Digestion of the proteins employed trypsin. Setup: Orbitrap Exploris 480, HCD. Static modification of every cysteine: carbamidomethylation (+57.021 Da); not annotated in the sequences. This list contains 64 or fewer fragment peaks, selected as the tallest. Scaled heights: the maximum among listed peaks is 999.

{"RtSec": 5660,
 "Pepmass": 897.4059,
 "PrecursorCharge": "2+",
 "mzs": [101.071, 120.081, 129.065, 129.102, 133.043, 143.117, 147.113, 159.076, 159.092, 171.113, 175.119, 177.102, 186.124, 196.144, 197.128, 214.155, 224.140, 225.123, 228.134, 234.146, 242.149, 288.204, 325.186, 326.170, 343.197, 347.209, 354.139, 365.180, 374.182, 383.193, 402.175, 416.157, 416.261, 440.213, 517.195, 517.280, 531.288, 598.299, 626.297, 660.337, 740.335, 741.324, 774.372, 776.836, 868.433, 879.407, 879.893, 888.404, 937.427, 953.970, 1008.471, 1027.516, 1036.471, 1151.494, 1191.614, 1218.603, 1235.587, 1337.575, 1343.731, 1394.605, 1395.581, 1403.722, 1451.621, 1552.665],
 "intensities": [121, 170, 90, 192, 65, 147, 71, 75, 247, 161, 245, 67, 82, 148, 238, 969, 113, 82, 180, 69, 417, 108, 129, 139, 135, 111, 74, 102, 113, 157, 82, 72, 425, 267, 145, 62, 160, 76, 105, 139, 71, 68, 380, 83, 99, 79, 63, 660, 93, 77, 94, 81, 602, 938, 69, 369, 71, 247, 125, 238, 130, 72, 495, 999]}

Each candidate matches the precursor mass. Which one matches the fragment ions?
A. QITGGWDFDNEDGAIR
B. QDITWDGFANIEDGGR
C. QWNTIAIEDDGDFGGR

The peptide is QITGGWDFDNEDGAIR (A). For the b and y ions, the match counts are 15 for A, 1 for B and 3 for C.

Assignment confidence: 99%
Fragment matches: 175.119 y1; 288.204 y2; 416.261 y4; 531.288 y5; 660.337 y6; 774.372 y7; 1036.471 y9; 1151.494 y10; 1337.575 y11; 1394.605 y12; 1451.621 y13; 1552.665 y14; 776.836 y14++; 242.149 b2; 343.197 b3; 224.140 b2-H2O; 225.123 b2-NH3; 325.186 b3-H2O; 326.170 b3-NH3; 383.193 b4-NH3; 440.213 b5-NH3; 626.297 b6-NH3; 740.335 b7-H2O; 741.324 b7-NH3; 101.071 a1; 214.155 a2; 888.404 precursor-H2O++; 129.065 GA internal; 159.076 TG internal; 402.175 TGGW internal; 416.157 GGWD internal; 120.081 F immonium; 159.092 W immonium